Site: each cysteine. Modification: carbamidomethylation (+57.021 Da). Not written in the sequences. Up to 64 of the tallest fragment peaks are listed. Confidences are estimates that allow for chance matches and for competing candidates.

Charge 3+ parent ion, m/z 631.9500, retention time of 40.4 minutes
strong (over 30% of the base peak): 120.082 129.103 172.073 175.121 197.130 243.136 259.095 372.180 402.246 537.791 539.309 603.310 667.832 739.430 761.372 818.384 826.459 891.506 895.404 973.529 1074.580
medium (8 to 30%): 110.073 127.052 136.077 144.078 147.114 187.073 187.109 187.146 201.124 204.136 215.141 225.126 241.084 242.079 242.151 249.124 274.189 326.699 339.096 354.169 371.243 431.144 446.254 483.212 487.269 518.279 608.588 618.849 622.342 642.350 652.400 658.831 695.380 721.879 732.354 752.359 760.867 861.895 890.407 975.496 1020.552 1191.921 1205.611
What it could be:
- NGSDGEEMTFSSLHQVR - high
Elemental formula: C77H120N24O30S; Monoisotopic mass: 1892.8323 Da; Precursor error: -2.2 ppm; Cleavages seen: 16 of 16; From protein: CDK5 regulatory subunit-associated protein 2 (CDK5RAP2, Q96SN8); Organism: Homo sapiens; Observed mass: 1892.828 Da
Explained peaks: immonium H (110.07), immonium F (120.08), a2 (144.08), b2 (172.07), y1 (175.12), internal GE (187.07), internal SL (201.12), internal EE-H2O (241.08), b3-NH3 (242.08), internal TF (249.12), internal EE (259.10), y2 (274.19), y5^2 (326.70), y3 (402.25), internal DGEE (431.14), y8^2 (487.27), y9^2 (537.79), y4 (539.31), y10^2 (603.31), y5 (652.40), y11-H2O^2 (658.83), y11^2 (667.83), y12^2 (732.35), y6 (739.43), y13-NH3^2 (752.36), y13^2 (760.87), y13^2 iso1 (761.37), y14^2 (818.38), y7 (826.46), y15^2 (861.90), y16^2 (890.41), y8 (973.53), y9 (1074.58), y10 (1205.61)

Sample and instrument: The sample derives from Homo sapiens. The protease used was trypsin. Fragment ions were generated by HCD.